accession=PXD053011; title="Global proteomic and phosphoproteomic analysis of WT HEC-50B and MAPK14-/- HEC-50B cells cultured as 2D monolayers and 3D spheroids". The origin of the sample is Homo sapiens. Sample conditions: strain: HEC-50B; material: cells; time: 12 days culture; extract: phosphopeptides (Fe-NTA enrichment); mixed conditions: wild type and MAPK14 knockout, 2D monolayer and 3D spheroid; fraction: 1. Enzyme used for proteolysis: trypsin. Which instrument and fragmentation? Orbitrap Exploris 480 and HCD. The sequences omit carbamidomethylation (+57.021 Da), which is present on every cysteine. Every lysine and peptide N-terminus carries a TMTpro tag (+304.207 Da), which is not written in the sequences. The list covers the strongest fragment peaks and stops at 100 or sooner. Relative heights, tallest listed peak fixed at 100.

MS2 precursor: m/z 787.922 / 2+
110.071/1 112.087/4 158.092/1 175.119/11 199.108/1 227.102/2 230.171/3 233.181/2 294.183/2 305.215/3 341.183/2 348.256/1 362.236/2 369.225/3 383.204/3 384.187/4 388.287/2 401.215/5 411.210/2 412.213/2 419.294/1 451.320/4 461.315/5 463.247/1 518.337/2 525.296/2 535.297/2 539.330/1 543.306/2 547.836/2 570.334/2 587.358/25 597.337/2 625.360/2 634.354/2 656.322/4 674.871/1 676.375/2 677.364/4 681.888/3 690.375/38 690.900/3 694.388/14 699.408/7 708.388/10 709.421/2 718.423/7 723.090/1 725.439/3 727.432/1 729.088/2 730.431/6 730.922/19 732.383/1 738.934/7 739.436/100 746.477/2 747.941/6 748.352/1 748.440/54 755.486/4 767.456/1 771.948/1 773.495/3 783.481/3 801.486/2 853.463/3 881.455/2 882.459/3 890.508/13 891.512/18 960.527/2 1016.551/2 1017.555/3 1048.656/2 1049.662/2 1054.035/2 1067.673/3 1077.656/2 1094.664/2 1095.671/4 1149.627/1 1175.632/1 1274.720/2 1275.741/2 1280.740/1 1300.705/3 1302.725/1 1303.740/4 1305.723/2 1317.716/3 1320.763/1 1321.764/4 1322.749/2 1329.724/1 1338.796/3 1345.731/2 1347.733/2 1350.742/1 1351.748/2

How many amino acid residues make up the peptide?
It contains 11 residues.

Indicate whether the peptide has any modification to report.
Yes, report phosphorylation on S3.

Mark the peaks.
  112.087 imm(R-NH3)
  158.092 y1-NH3+
  175.119 y1+
  305.215 tag ion
  383.204 y3-H2O+
  384.187 y3-NH3+
  401.215 y3+
  461.315 b1+
  518.337 b2+
  587.358 b3-H3PO4+
  597.337 y5+
  676.375 y6-H2O+
  677.364 y6-NH3+
  694.388 y6+
  738.934 precursor-H3PO4++
  783.481 b5-H3PO4+
  853.463 a5+
  881.455 b5+
  890.508 y8+
  1016.551 y10-H3PO4+

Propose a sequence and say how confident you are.
* RGS[Phospho]PVPPVPER, probability 99%

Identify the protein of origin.
Protein FAM83H (FAM83H, Q6ZRV2), residues 912 to 922.

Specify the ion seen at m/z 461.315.
That peak, m/z 461.315, is b1+: the first residue (R), charge 1+.

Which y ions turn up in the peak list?
y1, y3, y5, y6 and y8.